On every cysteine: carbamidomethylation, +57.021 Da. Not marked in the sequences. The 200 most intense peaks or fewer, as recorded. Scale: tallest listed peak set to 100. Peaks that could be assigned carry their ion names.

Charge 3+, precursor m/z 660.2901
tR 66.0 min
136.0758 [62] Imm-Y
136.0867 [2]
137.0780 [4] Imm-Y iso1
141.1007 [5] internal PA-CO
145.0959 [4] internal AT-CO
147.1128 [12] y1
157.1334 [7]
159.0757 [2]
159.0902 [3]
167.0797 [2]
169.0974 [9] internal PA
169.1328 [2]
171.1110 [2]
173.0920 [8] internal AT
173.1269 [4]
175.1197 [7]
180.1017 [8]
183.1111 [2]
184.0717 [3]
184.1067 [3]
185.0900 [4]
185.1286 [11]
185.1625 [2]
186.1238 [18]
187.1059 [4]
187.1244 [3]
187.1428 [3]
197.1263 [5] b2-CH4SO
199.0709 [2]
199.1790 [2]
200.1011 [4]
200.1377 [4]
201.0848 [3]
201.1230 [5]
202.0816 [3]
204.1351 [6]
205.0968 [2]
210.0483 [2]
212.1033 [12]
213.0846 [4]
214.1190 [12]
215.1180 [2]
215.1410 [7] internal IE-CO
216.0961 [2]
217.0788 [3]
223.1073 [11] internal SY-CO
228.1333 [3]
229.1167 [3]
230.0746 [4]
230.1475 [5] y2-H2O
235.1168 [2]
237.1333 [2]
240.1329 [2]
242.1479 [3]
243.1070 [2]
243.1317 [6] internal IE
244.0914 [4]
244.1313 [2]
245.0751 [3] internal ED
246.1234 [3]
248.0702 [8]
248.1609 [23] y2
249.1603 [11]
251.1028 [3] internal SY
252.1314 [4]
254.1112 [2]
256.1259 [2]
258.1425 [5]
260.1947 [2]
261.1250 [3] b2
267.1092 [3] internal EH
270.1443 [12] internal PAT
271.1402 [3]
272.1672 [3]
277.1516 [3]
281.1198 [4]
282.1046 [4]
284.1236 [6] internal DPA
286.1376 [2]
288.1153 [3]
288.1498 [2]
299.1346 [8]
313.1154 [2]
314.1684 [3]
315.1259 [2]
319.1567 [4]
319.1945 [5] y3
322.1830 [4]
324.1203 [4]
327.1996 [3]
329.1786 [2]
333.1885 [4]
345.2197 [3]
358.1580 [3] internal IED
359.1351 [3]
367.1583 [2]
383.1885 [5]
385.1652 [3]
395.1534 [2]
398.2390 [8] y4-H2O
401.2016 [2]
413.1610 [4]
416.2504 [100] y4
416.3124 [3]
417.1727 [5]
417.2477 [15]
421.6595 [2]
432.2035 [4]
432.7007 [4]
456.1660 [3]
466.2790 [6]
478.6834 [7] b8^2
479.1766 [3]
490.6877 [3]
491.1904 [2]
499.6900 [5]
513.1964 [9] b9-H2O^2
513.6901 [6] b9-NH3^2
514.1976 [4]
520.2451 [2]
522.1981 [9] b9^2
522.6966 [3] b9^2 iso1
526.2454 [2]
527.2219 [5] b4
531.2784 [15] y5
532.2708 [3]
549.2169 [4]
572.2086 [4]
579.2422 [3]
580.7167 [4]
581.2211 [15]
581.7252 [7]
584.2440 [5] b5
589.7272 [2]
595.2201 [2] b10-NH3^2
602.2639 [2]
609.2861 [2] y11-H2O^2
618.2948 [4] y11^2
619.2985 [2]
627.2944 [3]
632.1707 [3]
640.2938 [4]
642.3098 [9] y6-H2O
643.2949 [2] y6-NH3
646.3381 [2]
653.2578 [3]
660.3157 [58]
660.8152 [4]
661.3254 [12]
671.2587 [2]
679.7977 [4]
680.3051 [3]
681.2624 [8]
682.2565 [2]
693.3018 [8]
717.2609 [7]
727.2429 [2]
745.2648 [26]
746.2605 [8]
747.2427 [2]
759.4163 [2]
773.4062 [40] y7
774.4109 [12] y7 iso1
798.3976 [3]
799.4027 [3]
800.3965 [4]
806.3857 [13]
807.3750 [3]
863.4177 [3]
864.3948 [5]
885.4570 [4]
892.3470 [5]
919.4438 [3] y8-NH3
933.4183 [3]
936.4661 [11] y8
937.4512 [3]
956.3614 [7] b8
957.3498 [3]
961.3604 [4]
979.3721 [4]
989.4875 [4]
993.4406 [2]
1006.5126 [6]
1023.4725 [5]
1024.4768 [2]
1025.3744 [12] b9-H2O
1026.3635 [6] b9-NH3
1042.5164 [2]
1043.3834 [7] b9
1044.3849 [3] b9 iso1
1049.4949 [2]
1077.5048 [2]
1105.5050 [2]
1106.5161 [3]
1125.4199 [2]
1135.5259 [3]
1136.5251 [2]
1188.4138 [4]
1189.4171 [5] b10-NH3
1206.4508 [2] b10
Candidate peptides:
* LM[Oxidation]EHGCPN[Deamidated]SYIEDPATK [60%]
* LMEH[Oxidation]GCPN[Deamidated]SYIEDPATK [15%]
Too few site-determining ions to place the modification firmly.

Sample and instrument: The study's record names Caenorhabditis elegans and Homo sapiens. Proteolysis was carried out with trypsin. Mass spectrometer: Q Exactive HF. Fragmentation method: HCD.